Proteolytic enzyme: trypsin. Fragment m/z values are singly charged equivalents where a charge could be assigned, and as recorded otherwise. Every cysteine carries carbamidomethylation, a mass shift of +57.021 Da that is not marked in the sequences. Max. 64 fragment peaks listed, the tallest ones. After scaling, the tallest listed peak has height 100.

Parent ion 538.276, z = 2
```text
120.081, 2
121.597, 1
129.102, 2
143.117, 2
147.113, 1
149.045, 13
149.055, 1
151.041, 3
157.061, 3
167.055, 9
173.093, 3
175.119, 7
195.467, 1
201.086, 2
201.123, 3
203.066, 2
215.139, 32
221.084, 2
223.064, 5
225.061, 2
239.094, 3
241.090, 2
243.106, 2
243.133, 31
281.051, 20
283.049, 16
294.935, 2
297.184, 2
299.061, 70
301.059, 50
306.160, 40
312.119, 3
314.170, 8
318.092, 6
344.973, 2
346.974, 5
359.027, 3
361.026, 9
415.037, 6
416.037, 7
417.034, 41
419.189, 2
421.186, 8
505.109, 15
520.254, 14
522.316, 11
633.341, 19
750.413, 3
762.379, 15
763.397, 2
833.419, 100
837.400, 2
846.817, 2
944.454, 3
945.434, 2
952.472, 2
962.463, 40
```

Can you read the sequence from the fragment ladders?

Charge 2+ and m/z 538.276 put the neutral mass of the precursor at 1074.537 Da.

y ladder, read from the C-terminal end, beginning with water plus a proton (19.018):
y1 175.119: +156.101 = R
y2 306.160: +131.041 = M
y3 421.186: +115.026 = D
y4 520.254: +99.068 = V
y5 633.341: +113.087 = L/I
y6 762.379: +129.038 = E
y7 833.419: +71.040 = A
y8 962.463: +129.044 = E
From: last y ion; to: whole peptide (MH+); difference: 113.08 = L/I

b ladder as read from the N-terminus, with a proton (1.007) as the base:
b2 243.133: +242.126 = a gap that may be E + L/I, or K + N (this step gives no order)
b3 314.170: +71.037 = A

The matched peptide is IEAELVDMR, calculated mass 1074.538 Da. The mass differences alone cannot distinguish L from I.

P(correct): 99%
Fragment assignments: 175.119 -> y1, 306.160 -> y2, 421.186 -> y3, 520.254 -> y4, 633.341 -> y5, 762.379 -> y6, 833.419 -> y7, 962.463 -> y8, 243.133 -> b2, 314.170 -> b3, 944.454 -> y8-18, 945.434 -> y8-17, 215.139 -> a2, 173.093 -> EA-28 internal, 201.086 -> EA internal